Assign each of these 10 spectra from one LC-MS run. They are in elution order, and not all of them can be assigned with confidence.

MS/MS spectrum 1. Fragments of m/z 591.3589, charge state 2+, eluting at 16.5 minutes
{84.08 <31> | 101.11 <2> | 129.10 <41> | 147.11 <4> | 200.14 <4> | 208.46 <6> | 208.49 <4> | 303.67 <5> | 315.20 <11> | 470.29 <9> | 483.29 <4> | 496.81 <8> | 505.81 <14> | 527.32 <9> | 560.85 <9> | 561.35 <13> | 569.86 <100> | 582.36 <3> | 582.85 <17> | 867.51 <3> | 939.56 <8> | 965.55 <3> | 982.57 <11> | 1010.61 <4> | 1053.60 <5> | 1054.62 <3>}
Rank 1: KATAK[Carbamyl]RPAPAK (about even) / K[Carbamyl]ATAKRPAPAK (less likely)
Interpreted peaks (top candidate): 147.11 (y(1)+); 315.20 (y(3)+); 483.29 (y(5)+); 982.57 (y(9)+); 1053.60 (y(10)+); 527.32 (y(10)++); 200.14 (b(2)+); 867.51 (b(8)+); 129.10 (y(1)-H2O+); 965.55 (y(9)-NH3+); 101.11 (a(1)+); 582.36 (prec-H2O++); 582.85 (prec-NH3++); 84.08 (Imm-K-NH3)

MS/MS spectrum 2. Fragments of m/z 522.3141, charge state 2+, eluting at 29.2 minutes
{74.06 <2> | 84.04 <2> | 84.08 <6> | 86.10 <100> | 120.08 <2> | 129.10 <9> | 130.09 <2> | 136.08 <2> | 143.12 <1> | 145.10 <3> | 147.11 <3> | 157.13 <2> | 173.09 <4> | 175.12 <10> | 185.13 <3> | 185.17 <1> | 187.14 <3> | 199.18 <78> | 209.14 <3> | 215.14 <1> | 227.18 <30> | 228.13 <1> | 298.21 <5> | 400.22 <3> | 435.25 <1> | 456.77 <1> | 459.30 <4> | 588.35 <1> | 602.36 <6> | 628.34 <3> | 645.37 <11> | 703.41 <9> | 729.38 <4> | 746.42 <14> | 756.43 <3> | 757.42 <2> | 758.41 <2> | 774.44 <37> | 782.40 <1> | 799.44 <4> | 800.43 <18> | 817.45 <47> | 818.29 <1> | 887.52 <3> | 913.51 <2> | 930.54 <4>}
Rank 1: IIATGELK[Carbamyl]R (highly likely)
Elemental formula: C45H82N14O14 | Cleavages seen: 7 of 8 | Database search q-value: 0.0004 | Order not shown by the fragments: L7-K8
Interpreted peaks: 175.12 (y(1)+); 459.30 (y(3)+); 588.35 (y(4)+); 645.37 (y(5)+); 746.42 (y(6)+); 817.45 (y(7)+); 930.54 (y(8)+); 227.18 (b(2)+); 298.21 (b(3)+); 435.25 (b(8)++); 628.34 (y(5)-NH3+); 729.38 (y(6)-NH3+); 799.44 (y(7)-H2O+); 800.43 (y(7)-NH3+); 400.22 (y(7)-H2O++); 913.51 (y(8)-NH3+); 456.77 (y(8)-H2O++); 199.18 (a(2)+); 145.10 (internal-AT-CO); 157.13 (internal-IA-CO); 173.09 (internal-AT); 185.13 (internal-IA); 74.06 (Imm-T); 84.04 (Imm-E-H2O); 86.10 (Imm-L/I)

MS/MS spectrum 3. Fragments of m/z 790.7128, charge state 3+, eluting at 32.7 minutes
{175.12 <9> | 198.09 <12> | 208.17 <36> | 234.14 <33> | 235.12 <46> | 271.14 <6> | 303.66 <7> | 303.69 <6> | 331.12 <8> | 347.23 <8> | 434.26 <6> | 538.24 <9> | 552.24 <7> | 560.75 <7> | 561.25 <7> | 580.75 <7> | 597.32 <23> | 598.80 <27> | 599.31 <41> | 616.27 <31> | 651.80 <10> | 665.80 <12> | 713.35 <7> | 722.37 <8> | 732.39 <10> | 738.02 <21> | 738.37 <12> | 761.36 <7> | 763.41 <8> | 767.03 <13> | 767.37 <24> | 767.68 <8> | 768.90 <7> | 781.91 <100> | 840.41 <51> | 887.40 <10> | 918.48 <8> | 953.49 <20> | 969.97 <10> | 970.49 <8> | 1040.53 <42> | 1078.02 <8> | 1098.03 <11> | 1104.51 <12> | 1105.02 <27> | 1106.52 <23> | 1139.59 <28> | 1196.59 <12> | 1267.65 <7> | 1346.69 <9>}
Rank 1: ASGDTDAKYH[Carbamidomethyl]QVSLGADYSLSK (about even) / ASGDTD[Carbamidomethyl]AKYHQVSLGADYSLSK (less likely) / ASGDTDAK[Carbamidomethyl]YHQVSLGADYSLSK (less likely)
Interpreted peaks (top candidate): 234.14 (y(2)+); 347.23 (y(3)+); 434.26 (y(4)+); 597.32 (y(5)+); 840.41 (y(8)+); 953.49 (y(9)+); 1040.53 (y(10)+); 1139.59 (y(11)+); 1267.65 (y(12)+); 969.97 (y(17)++); 1078.02 (y(19)++); 1106.52 (y(20)++); 738.02 (y(20)+++); 767.03 (y(21)+++); 331.12 (b(4)+); 552.24 (b(10)++); 616.27 (b(11)++); 665.80 (b(12)++); 887.40 (b(17)++); 722.37 (y(13)-H2O++); 1098.03 (y(20)-NH3++); 198.09 (b(3)-H2O+); 767.37 (y(21)+++ 13C)

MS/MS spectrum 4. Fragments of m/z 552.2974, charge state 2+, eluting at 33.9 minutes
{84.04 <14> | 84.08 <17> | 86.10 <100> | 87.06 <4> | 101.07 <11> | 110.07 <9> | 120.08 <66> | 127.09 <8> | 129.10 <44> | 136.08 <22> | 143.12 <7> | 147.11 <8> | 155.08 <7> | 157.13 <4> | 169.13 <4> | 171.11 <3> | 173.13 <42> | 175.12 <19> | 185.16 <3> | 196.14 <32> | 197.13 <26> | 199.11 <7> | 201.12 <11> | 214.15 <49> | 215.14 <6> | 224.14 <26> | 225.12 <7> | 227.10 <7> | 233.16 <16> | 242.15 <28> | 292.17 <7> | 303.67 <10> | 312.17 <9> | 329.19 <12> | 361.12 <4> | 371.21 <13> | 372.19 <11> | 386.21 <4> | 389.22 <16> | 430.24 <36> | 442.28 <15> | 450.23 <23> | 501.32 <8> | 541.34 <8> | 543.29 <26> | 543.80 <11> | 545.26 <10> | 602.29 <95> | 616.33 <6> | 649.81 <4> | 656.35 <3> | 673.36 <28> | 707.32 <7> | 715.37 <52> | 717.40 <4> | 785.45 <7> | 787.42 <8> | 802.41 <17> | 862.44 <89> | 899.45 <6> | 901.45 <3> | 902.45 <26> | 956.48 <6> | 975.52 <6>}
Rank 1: not identified

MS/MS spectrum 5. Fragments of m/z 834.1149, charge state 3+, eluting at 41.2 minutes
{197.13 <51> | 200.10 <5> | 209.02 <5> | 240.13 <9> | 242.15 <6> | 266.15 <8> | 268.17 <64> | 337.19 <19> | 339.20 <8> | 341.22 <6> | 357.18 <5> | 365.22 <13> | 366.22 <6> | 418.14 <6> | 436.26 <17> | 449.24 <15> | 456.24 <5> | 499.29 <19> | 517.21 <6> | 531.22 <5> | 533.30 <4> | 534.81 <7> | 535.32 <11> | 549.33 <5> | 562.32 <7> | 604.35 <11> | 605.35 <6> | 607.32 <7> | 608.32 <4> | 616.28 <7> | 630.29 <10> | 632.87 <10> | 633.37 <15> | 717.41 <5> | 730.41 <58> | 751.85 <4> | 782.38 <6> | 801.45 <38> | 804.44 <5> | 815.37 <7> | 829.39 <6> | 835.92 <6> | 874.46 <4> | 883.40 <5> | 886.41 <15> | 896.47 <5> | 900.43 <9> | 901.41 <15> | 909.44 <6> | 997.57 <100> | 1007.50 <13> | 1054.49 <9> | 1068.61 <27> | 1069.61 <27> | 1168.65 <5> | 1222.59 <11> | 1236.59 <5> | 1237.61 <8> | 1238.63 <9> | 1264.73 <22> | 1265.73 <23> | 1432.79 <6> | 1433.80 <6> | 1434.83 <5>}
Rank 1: unassigned

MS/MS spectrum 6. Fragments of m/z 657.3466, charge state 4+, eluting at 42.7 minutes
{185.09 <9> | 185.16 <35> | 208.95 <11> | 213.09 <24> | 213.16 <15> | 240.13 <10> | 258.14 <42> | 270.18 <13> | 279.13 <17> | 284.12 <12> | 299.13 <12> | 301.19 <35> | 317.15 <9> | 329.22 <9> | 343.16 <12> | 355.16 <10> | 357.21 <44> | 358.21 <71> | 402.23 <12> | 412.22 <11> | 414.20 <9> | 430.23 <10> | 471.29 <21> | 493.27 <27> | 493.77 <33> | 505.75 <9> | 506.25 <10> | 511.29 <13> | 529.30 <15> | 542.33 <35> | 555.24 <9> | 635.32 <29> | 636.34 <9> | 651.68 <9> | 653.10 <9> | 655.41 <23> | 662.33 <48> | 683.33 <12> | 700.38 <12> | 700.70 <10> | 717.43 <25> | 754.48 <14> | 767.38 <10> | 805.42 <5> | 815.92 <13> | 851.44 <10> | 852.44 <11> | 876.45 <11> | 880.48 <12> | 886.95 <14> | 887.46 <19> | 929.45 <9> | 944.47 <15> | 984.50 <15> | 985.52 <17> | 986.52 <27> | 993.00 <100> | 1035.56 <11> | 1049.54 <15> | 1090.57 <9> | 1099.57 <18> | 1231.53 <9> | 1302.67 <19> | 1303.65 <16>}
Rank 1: TASGIVIPDAAAEKPDQGEVLAIGPGK with a sodium ion in place of a proton (+21.982 Da); the site is not settled (highly likely)
Interpreted peaks: 301.19 (y(3)+); 358.21 (y(4)+); 471.29 (y(5)+); 542.33 (y(6)+); 655.41 (y(7)+); 754.48 (y(8)+); 1302.67 (y(13)+); 815.92 (y(16)++); 851.44 (y(17)++); 886.95 (y(18)++); 944.47 (y(19)++); 993.00 (y(20)++); 662.33 (y(20)+++); 1049.54 (y(21)++); 317.15 (b(4)+); 430.23 (b(5)+); 529.30 (b(6)+); 299.13 (b(4)-H2O+); 412.22 (b(5)-H2O+); 511.29 (b(6)-H2O+); 402.23 (a(5)+); 185.09 (internal-PD-CO); 185.16 (internal-IV-CO); 213.09 (internal-PD); 213.16 (internal-IV); 240.13 (internal-EK-H2O); 258.14 (internal-EK); 270.18 (internal-GIV); 284.12 (internal-PDA); 343.16 (internal-AAAE); 355.16 (internal-PDAA); 357.21 (internal-SGIV); 414.20 (internal-QGEV); 555.24 (internal-PDAAAE); 887.46 (y(18)++ 13C)

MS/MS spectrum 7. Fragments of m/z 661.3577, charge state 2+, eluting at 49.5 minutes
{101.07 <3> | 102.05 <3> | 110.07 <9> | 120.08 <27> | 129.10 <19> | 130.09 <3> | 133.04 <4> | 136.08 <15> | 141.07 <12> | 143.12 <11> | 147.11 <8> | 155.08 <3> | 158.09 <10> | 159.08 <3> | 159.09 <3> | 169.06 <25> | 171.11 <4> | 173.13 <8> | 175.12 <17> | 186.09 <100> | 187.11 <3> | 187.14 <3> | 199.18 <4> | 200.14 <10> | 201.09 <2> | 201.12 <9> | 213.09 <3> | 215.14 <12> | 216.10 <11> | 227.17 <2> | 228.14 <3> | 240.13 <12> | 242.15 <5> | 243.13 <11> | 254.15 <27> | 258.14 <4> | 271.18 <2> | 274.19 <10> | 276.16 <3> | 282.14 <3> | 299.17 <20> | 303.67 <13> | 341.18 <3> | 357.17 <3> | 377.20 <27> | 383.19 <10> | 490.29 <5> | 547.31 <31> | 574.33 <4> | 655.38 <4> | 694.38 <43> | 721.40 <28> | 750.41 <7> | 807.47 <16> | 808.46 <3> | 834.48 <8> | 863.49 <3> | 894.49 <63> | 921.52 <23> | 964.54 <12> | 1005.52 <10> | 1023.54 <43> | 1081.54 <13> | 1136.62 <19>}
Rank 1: ANLESLFGLTT[Formyl]K (highly likely)
Elemental formula: C59H96N14O20 | Cleavages seen: 10 of 11 | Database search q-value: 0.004 | Order not shown by the fragments: A1-N2
Interpreted peaks: 147.11 (y(1)+); 276.16 (y(2)+); 377.20 (y(3)+); 490.29 (y(4)+); 547.31 (y(5)+); 694.38 (y(6)+); 807.47 (y(7)+); 894.49 (y(8)+); 1023.54 (y(9)+); 1136.62 (y(10)+); 186.09 (b(2)+); 299.17 (b(3)+); 129.10 (y(1)-H2O+); 130.09 (y(1)-NH3+); 258.14 (y(2)-H2O+); 1005.52 (y(9)-H2O+); 169.06 (b(2)-NH3+); 282.14 (b(3)-NH3+); 158.09 (a(2)+); 271.18 (a(3)+); 143.12 (internal-GL-CO); 171.11 (internal-GL); 173.13 (internal-SL-CO); 187.14 (internal-LT-CO); 200.14 (internal-NL-CO); 201.12 (internal-SL); 215.14 (internal-LT); 228.14 (internal-NL); 243.13 (internal-LE); 102.05 (Imm-E); 120.08 (Imm-F)

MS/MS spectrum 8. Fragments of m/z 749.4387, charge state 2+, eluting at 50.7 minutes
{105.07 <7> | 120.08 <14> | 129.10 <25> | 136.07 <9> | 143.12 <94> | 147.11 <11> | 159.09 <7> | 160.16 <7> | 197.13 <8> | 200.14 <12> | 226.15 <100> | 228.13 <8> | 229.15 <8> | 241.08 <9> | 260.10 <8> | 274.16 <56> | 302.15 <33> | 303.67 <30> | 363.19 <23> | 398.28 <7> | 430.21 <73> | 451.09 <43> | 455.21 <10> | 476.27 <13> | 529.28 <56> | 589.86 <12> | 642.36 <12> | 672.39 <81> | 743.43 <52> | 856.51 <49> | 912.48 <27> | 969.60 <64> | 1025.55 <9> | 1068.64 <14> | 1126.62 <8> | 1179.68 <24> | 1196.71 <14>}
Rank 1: [Carbamidomethyl]-LMQVLLAPVISEK (about even) / LM[Carbamidomethyl]QVLLAPVISEK (less likely)
Interpreted peaks (top candidate): 147.11 (y(1)+); 363.19 (y(3)+); 476.27 (y(4)+); 672.39 (y(6)+); 743.43 (y(7)+); 856.51 (y(8)+); 969.60 (y(9)+); 1196.71 (y(11)+); 302.15 (b(2)+); 430.21 (b(3)+); 529.28 (b(4)+); 642.36 (b(5)+); 129.10 (y(1)-H2O+); 1179.68 (y(11)-NH3+); 589.86 (y(11)-H2O++); 143.12 (a(1)+); 274.16 (a(2)+); 197.13 (internal-PV); 200.14 (internal-QV-CO); 228.13 (internal-QV); 260.10 (internal-MQ)

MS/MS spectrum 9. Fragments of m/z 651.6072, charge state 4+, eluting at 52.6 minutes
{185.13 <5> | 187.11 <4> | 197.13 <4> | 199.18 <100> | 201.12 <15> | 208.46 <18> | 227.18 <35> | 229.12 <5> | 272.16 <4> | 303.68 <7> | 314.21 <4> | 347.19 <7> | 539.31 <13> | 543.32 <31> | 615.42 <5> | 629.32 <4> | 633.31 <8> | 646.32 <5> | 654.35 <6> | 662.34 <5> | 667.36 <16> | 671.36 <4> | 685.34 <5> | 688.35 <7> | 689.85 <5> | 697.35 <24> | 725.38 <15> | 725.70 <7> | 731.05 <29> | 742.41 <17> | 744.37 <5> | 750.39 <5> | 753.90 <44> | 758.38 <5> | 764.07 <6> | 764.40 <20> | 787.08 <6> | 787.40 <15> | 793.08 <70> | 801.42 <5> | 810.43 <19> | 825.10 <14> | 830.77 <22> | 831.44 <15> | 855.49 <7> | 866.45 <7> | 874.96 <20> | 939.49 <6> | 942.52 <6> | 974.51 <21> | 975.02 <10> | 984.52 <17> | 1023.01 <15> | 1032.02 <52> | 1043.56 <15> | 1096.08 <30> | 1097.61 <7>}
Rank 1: unknown

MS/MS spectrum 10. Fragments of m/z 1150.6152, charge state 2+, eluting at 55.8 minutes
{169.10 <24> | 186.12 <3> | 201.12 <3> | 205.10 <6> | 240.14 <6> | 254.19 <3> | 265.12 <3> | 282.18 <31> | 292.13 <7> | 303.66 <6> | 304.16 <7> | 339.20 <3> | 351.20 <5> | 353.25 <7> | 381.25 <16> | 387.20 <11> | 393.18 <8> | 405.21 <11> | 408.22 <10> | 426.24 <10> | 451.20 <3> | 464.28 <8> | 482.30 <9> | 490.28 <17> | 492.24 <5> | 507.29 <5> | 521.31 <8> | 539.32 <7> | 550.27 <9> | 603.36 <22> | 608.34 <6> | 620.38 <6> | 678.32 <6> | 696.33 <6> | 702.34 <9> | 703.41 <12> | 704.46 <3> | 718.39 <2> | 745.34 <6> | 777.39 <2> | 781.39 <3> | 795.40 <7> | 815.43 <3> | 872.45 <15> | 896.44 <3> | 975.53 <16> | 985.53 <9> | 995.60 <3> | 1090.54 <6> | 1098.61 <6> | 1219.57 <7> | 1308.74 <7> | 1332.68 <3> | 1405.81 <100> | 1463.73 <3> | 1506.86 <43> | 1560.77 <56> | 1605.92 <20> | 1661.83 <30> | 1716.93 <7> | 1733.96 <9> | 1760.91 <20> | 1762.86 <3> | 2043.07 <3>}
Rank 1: GSIPAIVTPMLEDGSLDLPAFR at M+1 (almost certain)
Elemental formula: C103H167N25O32S | Cleavages seen: 12 of 21 | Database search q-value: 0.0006 | Order not shown by the fragments: G1-A5, G14-L16, P19-R22
Interpreted peaks: 490.28 (y(4)+); 603.36 (y(5)+); 718.39 (y(6)+); 975.53 (y(9)+); 1090.54 (y(10)+); 1219.57 (y(11)+); 1332.68 (y(12)+); 1463.73 (y(13)+); 1560.77 (y(14)+); 1661.83 (y(15)+); 1760.91 (y(16)+); 426.24 (b(5)+); 539.32 (b(6)+); 240.14 (b(3)-H2O+); 408.22 (b(5)-H2O+); 521.31 (b(6)-H2O+); 620.38 (b(7)-H2O+); 282.18 (internal-IPA); 381.25 (internal-PAIV); 482.30 (internal-PAIVT)

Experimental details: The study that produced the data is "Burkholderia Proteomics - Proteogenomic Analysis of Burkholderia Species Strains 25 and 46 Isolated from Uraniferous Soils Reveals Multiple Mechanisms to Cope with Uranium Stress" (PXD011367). In terms of species, the sample is from Burkholderia sp. H5.7(2011). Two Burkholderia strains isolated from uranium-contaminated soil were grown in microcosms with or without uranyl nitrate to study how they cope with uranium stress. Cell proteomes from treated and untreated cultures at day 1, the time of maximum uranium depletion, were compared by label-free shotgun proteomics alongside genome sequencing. Recorded for this sample: strain: SRS-46; genome: SAMN08567954; material: cells; treatment: uranyl nitrate; dose: 1000 µM uranium; time: 1 day; medium: 4 M medium with 0.04% yeast extract. The peptides come from proteins digested with trypsin. For these measurements the instrument was Q Exactive.